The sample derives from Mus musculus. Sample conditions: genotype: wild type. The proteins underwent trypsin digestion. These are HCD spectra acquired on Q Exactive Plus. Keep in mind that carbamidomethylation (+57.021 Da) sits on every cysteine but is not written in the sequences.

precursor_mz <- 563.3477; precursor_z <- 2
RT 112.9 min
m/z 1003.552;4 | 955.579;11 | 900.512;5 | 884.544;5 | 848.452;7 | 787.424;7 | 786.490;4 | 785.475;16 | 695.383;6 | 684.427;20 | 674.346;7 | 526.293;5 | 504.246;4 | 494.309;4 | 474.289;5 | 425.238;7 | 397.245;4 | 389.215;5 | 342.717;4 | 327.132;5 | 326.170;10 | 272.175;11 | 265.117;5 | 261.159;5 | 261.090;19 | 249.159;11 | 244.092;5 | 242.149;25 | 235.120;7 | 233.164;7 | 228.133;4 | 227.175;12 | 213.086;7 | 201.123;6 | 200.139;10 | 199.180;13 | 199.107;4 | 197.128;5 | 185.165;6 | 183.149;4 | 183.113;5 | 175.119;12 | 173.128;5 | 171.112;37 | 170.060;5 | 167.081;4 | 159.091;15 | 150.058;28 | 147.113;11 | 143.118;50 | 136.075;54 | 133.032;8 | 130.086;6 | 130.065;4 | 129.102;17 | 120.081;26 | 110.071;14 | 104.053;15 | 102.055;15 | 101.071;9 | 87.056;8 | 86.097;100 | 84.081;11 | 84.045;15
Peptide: AVAVTPLDVLK (prob. 0.99)
Elemental formula: C52H92N12O15
Theoretical neutral mass: 1124.6805 Da
Error: +0.3 ppm
Bond coverage: 6 of 10
Protein match: Mitochondrial glutamate carrier 2 (Slc25a18, Q9DB41)
Residues: 241-251
Species: Mus musculus
Observed mass: 1124.681 Da
Peak annotations: 84.08 (imm(K-NH3)), 86.10 (imm(L/I)), 129.10 (y1-H2O), 130.09 (y1-NH3), 143.12 (a2), 147.11 (y1), 171.11 (b2), 242.15 (b3), 326.17 (internal-PLD), 342.72 (y6^2), 425.24 (internal-PLDV), 474.29 (y4), 684.43 (y6), 785.48 (y7), 884.54 (y8), 955.58 (y9)